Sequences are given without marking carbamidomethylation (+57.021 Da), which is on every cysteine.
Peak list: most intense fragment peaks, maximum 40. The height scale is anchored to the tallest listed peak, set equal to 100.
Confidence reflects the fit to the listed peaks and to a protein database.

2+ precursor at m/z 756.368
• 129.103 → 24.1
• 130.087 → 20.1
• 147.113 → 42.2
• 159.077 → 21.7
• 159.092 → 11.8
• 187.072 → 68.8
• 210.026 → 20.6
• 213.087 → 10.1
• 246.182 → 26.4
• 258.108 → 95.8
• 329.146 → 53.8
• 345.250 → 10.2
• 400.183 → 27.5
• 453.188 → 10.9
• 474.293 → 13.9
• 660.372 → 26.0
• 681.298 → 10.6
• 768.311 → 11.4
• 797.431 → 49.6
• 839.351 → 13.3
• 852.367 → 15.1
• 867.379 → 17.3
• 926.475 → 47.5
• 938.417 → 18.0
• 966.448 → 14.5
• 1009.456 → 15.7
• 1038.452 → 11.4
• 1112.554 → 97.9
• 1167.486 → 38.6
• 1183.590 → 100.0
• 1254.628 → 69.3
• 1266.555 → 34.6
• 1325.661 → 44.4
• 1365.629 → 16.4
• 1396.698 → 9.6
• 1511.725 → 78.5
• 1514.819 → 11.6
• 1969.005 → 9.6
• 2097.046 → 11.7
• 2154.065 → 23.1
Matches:
  DAAAAWEHWEVVK	confident, 99%
Modifications: none | Cleavages seen: 12 of 12 | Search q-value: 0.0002 | Protein: Peroxidase ppod1, putative (ACA1_285580, L8H6R4) | Position in protein: 28-40
Interpreted peaks: {"129.103": "y1-H2O+", "130.087": "y1-NH3+", "147.113": "y1+", "159.077": "a2+", "159.092": "W immonium", "187.072": "b2+", "246.182": "y2+", "258.108": "b3+", "329.146": "b4+", "345.250": "y3+", "400.183": "b5+", "453.188": "WEH internal", "474.293": "y4+", "660.372": "y5+", "797.431": "y6+", "852.367": "b8+", "926.475": "y7+", "1038.452": "b9+", "1112.554": "y8+", "1167.486": "b10+", "1183.590": "y9+", "1254.628": "y10+", "1266.555": "b11+", "1325.661": "y11+", "1365.629": "b12+", "1396.698": "y12+", "1511.725": "parent+"}

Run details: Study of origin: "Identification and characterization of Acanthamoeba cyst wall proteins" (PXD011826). The sample analysed here came from Acanthamoeba castellanii str. Neff. Experimental condition: strain: Neff; material: purified mature cyst walls. Cleaved with trypsin.